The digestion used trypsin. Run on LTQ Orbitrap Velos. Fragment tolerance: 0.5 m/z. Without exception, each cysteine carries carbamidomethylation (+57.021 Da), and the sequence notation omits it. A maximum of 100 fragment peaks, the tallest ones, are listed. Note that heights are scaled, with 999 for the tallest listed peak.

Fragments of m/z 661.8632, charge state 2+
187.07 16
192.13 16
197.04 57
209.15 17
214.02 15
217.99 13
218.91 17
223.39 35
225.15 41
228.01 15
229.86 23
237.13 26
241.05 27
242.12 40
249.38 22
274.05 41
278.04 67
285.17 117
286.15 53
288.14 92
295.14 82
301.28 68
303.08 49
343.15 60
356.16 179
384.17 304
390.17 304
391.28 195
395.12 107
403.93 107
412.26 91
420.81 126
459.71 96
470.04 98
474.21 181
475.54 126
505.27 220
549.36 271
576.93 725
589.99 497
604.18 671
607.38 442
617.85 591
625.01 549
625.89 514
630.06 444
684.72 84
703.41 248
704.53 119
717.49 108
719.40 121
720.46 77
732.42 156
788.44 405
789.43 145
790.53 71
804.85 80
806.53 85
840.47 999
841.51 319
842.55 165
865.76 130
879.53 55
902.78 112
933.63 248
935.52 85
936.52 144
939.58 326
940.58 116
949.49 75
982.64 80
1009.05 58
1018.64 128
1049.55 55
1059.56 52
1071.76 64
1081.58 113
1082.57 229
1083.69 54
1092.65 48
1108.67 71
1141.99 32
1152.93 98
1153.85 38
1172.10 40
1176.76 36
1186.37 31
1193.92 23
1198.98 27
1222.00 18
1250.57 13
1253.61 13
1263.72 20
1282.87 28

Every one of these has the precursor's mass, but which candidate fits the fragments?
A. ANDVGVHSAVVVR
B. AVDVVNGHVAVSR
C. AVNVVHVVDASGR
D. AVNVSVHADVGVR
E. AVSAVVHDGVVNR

Result: C, AVNVVHVVDASGR.

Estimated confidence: secure
What each peak is: 285.17 b3 | 301.28 y3-H2O | 356.16 a4 | 384.17 b4 | 390.17 y4 | 420.81 y8²⁺ | 505.27 y5 | 576.93 y11²⁺ | 604.18 y6 | 703.41 y7 | 704.53 y7 isotope | 719.40 b7 | 840.47 y8 | 841.51 y8 isotope | 933.63 b9 | 939.58 y9 | 940.58 y9 isotope